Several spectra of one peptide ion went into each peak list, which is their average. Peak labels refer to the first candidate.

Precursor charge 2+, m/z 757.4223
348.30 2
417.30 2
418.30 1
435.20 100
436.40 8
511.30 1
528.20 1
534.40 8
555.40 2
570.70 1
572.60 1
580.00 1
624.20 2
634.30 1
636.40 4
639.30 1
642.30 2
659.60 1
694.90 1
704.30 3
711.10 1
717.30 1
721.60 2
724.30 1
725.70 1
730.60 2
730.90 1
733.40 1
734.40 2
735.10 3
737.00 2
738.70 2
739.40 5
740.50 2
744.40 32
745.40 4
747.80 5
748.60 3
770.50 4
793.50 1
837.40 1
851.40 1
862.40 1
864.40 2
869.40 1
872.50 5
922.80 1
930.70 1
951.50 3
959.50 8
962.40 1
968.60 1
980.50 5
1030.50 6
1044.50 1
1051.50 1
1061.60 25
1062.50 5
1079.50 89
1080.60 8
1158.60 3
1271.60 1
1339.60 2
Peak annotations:
435.20 → y3
436.40 → y3 M+1
534.40 → y4
555.40 → b5
624.20 → b6-H2O
636.40 → y11++
642.30 → b6
744.40 → y6
745.40 → y6 M+1
770.50 → b7
872.50 → y7
959.50 → y8
980.50 → b9
1030.50 → y9
1061.60 → b10-H2O
1079.50 → b10
1080.60 → b10 M+1
Peptide: IEIQASQPLVPYR (confidence 0.99)
Chemical formula: C69H112N18O20
Monoisotopic mass: 1512.8300 Da
Share of listed intensity explained: 79%
Bonds covered: 7 of 12
Species: Schizosaccharomyces pombe

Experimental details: The analysed material came from Schizosaccharomyces pombe. Ions fragmented via CID. Fragments were measured at unit resolution, so match them within 0.5 m/z.